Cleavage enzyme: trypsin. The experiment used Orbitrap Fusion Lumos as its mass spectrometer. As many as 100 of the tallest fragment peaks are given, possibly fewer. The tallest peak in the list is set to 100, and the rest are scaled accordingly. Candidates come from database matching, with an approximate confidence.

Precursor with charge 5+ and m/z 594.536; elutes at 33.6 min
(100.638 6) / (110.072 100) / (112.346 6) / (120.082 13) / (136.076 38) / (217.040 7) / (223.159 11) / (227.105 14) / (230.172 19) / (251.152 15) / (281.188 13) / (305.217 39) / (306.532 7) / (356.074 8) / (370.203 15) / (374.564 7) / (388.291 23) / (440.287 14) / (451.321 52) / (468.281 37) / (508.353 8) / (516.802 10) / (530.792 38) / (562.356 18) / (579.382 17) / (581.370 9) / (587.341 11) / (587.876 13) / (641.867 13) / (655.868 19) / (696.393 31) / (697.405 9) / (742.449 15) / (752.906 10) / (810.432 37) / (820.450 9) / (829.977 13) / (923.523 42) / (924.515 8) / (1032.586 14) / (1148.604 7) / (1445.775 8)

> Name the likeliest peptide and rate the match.
[+304.2071]-YLDNIHLHPEEEK[+304.2071]YQK[+304.2071] (0.99)

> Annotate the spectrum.
451.321 (y1 +K[+304.2071]); 579.382 (y2 +Q); 742.449 (y3 +Y); 587.876 (y4++ +K[+304.2071]); 829.977 (y8++); 468.281 (b1 +[+304.2071]-Y); 581.370 (b2 +L); 696.393 (b3 +D); 810.432 (b4 +N); 923.523 (b5 +I); 530.792 (b6++ +H); 587.341 (b7++ +L); 655.868 (b8++ +H); 562.356 (y2-NH3); 440.287 (a1); 223.159 (internal IH-CO); 227.105 (internal PE); 251.152 (internal IH); 110.072 (immonium H); 136.076 (immonium Y); 305.217 (whole tag)

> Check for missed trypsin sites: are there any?
Cleavage was missed after K13, for a total of 1.

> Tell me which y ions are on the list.
y1, y2, y3, y4 and y8.